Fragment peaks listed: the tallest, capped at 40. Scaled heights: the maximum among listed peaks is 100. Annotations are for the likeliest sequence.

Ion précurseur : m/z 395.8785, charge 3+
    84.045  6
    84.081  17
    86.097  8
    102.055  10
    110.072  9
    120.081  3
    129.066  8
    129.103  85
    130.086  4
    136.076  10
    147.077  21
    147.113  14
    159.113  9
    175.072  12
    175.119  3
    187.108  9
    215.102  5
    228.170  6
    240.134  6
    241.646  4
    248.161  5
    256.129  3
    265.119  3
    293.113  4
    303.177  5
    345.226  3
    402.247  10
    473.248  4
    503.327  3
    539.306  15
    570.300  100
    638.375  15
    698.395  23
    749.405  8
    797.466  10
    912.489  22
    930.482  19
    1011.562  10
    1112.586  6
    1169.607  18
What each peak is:
- y1 +R, 175.119
- y5, 473.248
- y6 +P, 570.300
- y7 +K, 698.395
- y8 +V, 797.466
- y9 +D, 912.489
- y10 +V, 1011.562
- b2 +SS, 175.072
- b3-18, 256.129
- a2, 147.077
- Imm-K-17, 84.081
Assignment: SSVDVKPGSGPR (prob. 0.99)
Modifications: none | Formula: C49H84N16O18 | Monoisotopic mass: 1184.6149 Da | Precursor error: -1.1 ppm | Matched intensity: 42% | Protein: 6-phosphogluconolactonase (SAMN05444388_105195, A0A1M5P155) | Protein positions: 207-218 | Organism: Flavobacterium johnsoniae | Order not fixed by the main ion series: G8-P11

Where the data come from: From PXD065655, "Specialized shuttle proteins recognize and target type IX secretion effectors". The sample under study is from Flavobacterium johnsoniae. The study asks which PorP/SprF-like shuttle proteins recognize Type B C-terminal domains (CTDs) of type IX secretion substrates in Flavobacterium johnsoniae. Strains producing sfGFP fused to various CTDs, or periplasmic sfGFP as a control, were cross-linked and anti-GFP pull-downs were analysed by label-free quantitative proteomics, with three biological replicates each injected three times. Recorded for this sample: strain: CJ1827 (streptomycin-resistant derivative of ATCC 17061); material: cell lysate; medium: Casitone Yeast Extract (CYE); extract: anti-GFP co-immunoprecipitation after DSSO cross-linking. The enzyme used for digestion was trypsin. Instrument: Q Exactive Plus. These are deconvoluted peaks, so an ion of higher charge, the precursor included, can appear at its 1+ m/z.